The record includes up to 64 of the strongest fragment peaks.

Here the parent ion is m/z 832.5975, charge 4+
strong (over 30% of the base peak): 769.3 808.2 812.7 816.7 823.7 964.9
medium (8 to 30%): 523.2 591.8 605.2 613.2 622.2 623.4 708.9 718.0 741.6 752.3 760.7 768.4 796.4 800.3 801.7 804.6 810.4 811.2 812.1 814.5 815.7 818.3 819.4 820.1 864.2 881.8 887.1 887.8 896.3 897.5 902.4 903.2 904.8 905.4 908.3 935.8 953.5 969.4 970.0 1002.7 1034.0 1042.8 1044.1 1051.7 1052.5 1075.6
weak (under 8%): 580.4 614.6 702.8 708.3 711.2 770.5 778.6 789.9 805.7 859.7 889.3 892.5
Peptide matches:
#1 RGHNDGEDSLTHTDVSSFQTMDQM[+15.9949]VSNM[+15.9949]R (confidence 90%)
#2 RGHNDGEDSLTHTDVSSFQTM[+15.9949]DQMVSNM[+15.9949]R (confidence 5%)
Calculated monoisotopic mass: 3326.3987 Da | Backbone bonds with an ion: 10 of 28 | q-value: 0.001 | Organism: Homo sapiens | Measured neutral mass: 3326.361 Da | Order taken from the database: R1-D5, G6-D8, S9-T11, H12-D14, V15-Q19, T20-D22, N27-R29
What each peak is (best match):
816.7: y21+++
769.3: y6
964.9: b26+++
897.5: y7
523.2: y4
1042.8: b19++
622.2: y5
591.8: b11++
768.4: b14++
770.5: y6 iso1
580.4: b5

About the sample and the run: Organism of origin: Homo sapiens. Peptides were produced with trypsin as the protease. Acquisition: CID on LTQ Orbitrap Velos. Fragment masses are of low resolution, good to about 0.5 m/z.